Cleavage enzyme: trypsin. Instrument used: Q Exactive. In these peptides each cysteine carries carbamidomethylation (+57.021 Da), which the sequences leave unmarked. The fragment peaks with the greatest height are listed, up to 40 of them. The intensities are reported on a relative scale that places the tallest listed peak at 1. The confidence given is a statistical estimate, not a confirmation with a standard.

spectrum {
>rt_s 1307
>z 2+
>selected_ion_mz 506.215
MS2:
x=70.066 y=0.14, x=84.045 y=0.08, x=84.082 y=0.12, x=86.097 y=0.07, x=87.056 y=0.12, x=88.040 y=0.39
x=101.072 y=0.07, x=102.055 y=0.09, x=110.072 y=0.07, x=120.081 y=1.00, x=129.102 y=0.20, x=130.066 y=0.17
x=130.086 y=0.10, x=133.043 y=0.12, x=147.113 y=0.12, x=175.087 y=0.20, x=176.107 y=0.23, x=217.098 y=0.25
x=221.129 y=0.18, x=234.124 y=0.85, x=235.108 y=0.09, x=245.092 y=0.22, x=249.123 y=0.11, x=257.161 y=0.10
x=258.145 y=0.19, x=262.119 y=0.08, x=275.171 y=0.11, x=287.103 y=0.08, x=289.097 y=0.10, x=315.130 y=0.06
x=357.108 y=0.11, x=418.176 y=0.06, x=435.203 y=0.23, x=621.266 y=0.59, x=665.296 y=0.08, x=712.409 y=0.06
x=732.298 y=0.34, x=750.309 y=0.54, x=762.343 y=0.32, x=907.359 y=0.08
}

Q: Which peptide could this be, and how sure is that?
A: NFEDACQK 99%

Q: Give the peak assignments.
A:
* 147.113 = y1
* 275.171 = y2
* 435.203 = y3
* 621.266 = y5
* 750.309 = y6
* 262.119 = b2
* 129.102 = y1-H2O
* 130.086 = y1-NH3
* 257.161 = y2-H2O
* 258.145 = y2-NH3
* 418.176 = y3-NH3
* 732.298 = y6-H2O
* 245.092 = b2-NH3
* 87.056 = a1
* 234.124 = a2
* 289.097 = internal-CQ
* 84.045 = immonium E-H2O
* 84.082 = immonium K-NH3
* 88.040 = immonium D
* 101.072 = immonium Q
* 102.055 = immonium E
* 120.081 = immonium F
* 133.043 = immonium C(cam)

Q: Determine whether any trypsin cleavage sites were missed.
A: There are none.

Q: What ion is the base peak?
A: The identity of the m/z 120.081 peak is immonium F: the immonium ion of phenylalanine.

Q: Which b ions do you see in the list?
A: b2.